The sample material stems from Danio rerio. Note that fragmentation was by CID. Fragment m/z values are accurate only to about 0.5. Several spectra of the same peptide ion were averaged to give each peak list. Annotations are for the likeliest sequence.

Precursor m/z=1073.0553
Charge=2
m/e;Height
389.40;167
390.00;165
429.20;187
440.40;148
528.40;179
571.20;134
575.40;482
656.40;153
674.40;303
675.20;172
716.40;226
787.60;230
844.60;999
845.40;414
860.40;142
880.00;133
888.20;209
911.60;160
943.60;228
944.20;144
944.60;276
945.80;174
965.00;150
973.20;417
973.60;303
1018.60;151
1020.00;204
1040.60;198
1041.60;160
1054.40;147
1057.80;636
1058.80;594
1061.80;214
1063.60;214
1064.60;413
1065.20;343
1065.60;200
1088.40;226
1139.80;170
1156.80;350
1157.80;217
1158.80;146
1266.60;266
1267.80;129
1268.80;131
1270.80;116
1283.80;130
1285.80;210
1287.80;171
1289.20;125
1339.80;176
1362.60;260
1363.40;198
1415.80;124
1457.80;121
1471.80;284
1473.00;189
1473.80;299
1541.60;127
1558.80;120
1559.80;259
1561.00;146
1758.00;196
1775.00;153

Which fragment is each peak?
y4 389.40, y6 +GE 575.40, y8 +IV 787.60, y9 +G 844.60, y10 +V 943.60, y11 +N 1057.80, y12 +V 1156.80, y13 +E 1285.80, y16 +SGE 1558.80, y18 +SE 1775.00, y18²⁺ 888.20, y19²⁺ +L 944.60, y20²⁺ +G 973.20, b9 860.40, y11-NH3 1040.60, y13-NH3 1268.80, b5-H2O 440.40, b7-H2O or y7-H2O 656.40, b7 or y7 674.40, y15 or b15 1471.80, y9 13C 845.40, y11-NH3 13C 1041.60, y12 13C 1157.80

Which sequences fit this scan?
SLGLSESGEEVNVGIVGEGGKK
Estimated confidence: 99%

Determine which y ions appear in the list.
y4, y6, y8, y9, y10, y11, y12, y13, y16, y18, y19 and y20.